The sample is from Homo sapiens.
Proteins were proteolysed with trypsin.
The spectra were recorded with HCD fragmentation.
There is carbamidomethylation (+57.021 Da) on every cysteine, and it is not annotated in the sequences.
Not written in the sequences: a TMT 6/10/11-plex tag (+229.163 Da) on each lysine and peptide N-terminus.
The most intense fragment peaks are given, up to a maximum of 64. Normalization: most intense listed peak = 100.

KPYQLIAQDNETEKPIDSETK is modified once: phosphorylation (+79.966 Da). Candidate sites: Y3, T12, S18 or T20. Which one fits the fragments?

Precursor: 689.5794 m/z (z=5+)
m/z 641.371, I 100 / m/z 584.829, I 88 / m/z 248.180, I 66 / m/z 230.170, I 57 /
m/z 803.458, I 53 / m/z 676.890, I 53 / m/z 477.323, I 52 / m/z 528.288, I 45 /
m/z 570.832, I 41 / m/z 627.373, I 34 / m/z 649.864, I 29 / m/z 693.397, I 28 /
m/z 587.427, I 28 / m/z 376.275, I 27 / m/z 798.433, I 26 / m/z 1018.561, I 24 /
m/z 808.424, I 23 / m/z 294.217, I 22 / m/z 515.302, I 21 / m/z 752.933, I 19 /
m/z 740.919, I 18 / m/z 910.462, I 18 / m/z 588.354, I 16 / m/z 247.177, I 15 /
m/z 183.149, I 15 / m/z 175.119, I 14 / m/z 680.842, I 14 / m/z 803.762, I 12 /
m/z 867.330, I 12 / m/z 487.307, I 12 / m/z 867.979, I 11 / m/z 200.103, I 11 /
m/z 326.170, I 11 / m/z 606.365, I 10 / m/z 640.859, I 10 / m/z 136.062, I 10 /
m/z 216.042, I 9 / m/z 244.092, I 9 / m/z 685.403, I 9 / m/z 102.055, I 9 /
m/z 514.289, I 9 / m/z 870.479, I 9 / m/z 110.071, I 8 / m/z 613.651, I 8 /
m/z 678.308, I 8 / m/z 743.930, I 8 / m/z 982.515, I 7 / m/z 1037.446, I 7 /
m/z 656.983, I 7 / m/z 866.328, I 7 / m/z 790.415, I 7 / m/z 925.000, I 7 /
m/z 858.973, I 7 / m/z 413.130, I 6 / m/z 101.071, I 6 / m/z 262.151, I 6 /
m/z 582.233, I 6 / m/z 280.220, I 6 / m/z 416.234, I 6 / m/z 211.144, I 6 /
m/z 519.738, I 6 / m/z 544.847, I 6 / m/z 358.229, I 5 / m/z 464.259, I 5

Assigned site Y3: KPY[Phospho]QLIAQDNETEKPIDSETK. The observation of b5^2+ at 584.829, b6^2+ at 641.371 and y10^2+ at 803.458 is consistent with Y3 and inconsistent with T12. Agreement with b5^2+ at 584.829, b6^2+ at 641.371 and y10^2+ at 803.458 is found for Y3 but not for S18. Y3, not T20, is consistent with b5^2+ at 584.829, b6^2+ at 641.371 and y10^2+ at 803.458.

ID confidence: 99%
Marked peaks:
* 101.071 = immonium Q
* 102.055 = immonium E
* 183.149 = int. PI-CO
* 200.103 = int. AQ
* 211.144 = int. PI
* 216.042 = immonium Y(ph)
* 230.170 = whole tag
* 244.092 = int. QD
* 294.217 = b1^2+
* 326.170 = int. PID
* 376.275 = y1
* 464.259 = b3^2+
* 477.323 = y2
* 487.307 = int. EK
* 528.288 = b4^2+
* 582.233 = int. PY[Phospho]QL
* 584.829 = b5^2+
* 587.427 = b1
* 588.354 = y3-H2O
* 606.365 = y3
* 641.371 = b6^2+
* 676.890 = b7^2+
* 685.403 = int. TEKP
* 693.397 = y4
* 740.919 = b8^2+
* 743.930 = y9-H2O^2+
* 752.933 = y9^2+
* 790.415 = y5-H2O
* 798.433 = b9^2+
* 803.458 = y10^2+
* 808.424 = y5
* 858.973 = y11-H2O^2+
* 867.979 = y11^2+
* 925.000 = y12^2+
* 982.515 = y13^2+
* 1018.561 = y7